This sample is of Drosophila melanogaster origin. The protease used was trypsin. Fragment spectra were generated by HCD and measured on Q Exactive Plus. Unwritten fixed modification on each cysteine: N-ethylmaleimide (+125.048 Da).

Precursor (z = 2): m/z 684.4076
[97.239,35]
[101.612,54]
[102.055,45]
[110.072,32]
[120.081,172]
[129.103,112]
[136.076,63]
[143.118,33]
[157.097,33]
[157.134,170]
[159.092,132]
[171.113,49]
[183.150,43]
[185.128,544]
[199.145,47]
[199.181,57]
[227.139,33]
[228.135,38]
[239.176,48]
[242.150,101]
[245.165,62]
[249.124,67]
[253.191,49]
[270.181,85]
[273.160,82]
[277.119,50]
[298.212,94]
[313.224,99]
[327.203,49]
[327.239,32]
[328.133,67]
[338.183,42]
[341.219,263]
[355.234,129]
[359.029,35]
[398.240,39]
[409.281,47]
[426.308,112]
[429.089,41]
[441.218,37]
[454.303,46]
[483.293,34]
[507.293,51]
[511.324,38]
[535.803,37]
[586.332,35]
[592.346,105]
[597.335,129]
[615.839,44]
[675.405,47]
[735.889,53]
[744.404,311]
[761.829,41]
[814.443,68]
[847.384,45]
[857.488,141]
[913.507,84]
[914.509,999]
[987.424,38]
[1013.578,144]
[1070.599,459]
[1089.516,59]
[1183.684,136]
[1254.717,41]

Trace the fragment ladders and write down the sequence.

The 2+ precursor ion, m/z 684.4076, has neutral mass 1366.801 Da.

y ladder (C-terminus first), start = water + proton (19.018):
y? 483.293: +464.275 = a gap of unknown composition
y? 597.335: +114.042 = N
y? 744.404: +147.069 = F
y? 857.488: +113.084 = L/I
y? 914.509: +57.021 = G
y? 1013.578: +99.069 = V
y? 1254.717: +241.139 = a gap that could be L/I + Q
Spacing between the final y ion and MH+: 113.09 = L/I

The b ladder begins at 1.007 (a proton) and is read from the N-terminus:
b2 185.128: +184.121 = a gap that could be A + L/I
b3 298.212: +113.084 = L/I
b4 355.234: +57.022 = G
b5 454.303: +99.069 = V
b6 511.324: +57.021 = G
b? 1070.599: +559.275 = a gap of unknown composition
b? 1183.684: +113.085 = L/I
Last b -> MH+ - H2O (whole peptide): 166.11 = R(+10.01)

Between the cleavages of b 185.128 and y 1254.717, by the precursor mass: 71.03 = A
Between the cleavages of b 1070.599 and y 483.293, by the precursor mass: 185.08 = a gap that could be A + N, or G + Q

That gives LALGVGLFN[185.08 Da]LR(+10.01); these steps do not settle the rest. Read L as L or I.

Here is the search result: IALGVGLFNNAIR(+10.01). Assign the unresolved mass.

Gap 185.08 -> NA (185.080)
Its calculated mass is 1366.796 Da, and the precursor gives 1366.801.

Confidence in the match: 0.99
Fragment matches:
imm. F 120.08
internal GV-CO 129.10
internal LG-CO 143.12
internal GV 157.10
a2 157.13
internal LG 171.11
b2 185.13
internal ALG 242.15
internal LGV 270.18
b3 298.21
internal LGVG 327.20
a4 327.24
internal ALGV 341.22
b4 355.23
a5 426.31
b5 454.30
y4 483.29
y9^2 507.29
b6 511.32
y10^2 535.80
y11^2 592.35
y5 597.34
p-H2O^2 675.41
y6 744.40
y7 857.49
y8 914.51
y9 1013.58
b11 1070.60
b12 1183.68
y12 1254.72